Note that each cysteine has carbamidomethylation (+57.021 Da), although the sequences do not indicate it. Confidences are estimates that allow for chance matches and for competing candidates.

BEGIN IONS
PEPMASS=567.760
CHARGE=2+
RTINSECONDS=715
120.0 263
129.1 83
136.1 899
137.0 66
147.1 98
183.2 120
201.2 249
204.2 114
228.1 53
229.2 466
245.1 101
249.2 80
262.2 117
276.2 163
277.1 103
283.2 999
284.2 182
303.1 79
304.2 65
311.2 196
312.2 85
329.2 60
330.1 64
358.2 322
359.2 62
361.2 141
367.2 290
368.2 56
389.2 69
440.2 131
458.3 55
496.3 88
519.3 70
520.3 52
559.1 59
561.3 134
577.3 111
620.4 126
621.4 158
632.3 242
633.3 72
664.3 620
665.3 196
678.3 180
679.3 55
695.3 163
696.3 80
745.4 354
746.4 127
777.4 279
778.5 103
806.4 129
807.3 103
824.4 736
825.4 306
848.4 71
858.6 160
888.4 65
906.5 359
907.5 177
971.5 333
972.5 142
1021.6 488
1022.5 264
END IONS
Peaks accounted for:
| m/z | ion |
|---|---|
| 147.1 | y1 +K |
| 204.2 | y2 +G |
| 367.2 | y3 +Y |
| 496.3 | y4 +E |
| 695.3 | y6 +QA |
| 824.4 | y7 +E |
| 971.5 | y8 +F |
| 311.2 | b2 +YF |
| 440.2 | b3 +E |
| 129.1 | y1-H2O |
| 678.3 | y6-NH3 |
| 806.4 | y7-H2O |
| 621.4 | b5-H2O |
| 283.2 | a2 |
| 120.0 | imm. F |
| 368.2 | y3 13C |
| 679.3 | y6-NH3 13C |
| 696.3 | y6 13C |
| 825.4 | y7 13C |
| 972.5 | y8 13C |
ID: YFEQAEYGK - 0.99
PTMs: none
Chemical formula: C53H71N11O17
Calculated mass: 1133.5029 Da
Matched intensity: 37%
Bonds covered: 7 of 8
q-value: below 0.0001
Organism: Nitrosopumilus maritimus
Order taken from the database: Q4-A5

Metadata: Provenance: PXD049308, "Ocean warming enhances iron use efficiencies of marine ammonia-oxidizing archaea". Taxonomy: Nitrosopumilus maritimus SCM1. Recorded for this sample: strain: SCM1; material: whole cells; medium: trace metal clean medium with 1 mM ammonia. The proteins underwent trypsin digestion. Spectra were acquired on Orbitrap Fusion. MS2 resolution: low (0.5 m/z tolerance).